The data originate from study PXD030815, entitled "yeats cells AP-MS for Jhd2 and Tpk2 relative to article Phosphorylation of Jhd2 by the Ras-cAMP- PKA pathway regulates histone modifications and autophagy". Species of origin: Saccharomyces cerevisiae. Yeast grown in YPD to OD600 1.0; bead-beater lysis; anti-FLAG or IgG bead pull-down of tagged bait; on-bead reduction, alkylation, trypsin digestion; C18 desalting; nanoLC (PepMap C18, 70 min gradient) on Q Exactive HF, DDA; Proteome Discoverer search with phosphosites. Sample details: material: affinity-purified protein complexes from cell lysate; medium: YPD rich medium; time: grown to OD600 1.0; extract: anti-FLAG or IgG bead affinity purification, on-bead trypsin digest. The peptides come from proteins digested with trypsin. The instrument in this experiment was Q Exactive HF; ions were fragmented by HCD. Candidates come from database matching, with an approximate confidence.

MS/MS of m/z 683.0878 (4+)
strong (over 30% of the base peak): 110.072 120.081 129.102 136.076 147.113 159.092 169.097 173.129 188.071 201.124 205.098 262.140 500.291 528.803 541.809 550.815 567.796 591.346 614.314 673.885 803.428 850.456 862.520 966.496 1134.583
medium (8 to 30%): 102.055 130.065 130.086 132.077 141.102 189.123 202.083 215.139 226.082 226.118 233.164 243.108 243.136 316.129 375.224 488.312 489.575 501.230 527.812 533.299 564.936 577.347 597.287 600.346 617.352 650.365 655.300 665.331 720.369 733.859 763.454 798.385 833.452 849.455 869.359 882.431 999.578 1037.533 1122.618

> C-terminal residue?
That is lysine (K).

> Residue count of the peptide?
Length: 22 residues.

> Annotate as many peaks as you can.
{"147.113": "y1", "262.140": "y2", "375.224": "y3", "488.312": "y4", "617.352": "y5", "803.428": "y6", "966.496": "y7", "1037.533": "y8", "1134.583": "y9", "567.796": "y9^2+", "501.230": "b4", "614.314": "b5", "665.331": "b11^2+", "733.859": "b12^2+", "489.575": "b12^3+", "798.385": "b13^2+", "564.936": "b14^3+", "882.431": "b15^2+", "129.102": "y1-H2O", "130.086": "y1-NH3", "226.118": "b2-NH3", "597.287": "b5-NH3", "102.055": "imm(E)", "110.072": "imm(H)", "136.076": "imm(Y)", "159.092": "imm(W)"}

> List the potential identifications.
KNEEILTDKEEHEPAYWELLDK, probability 99%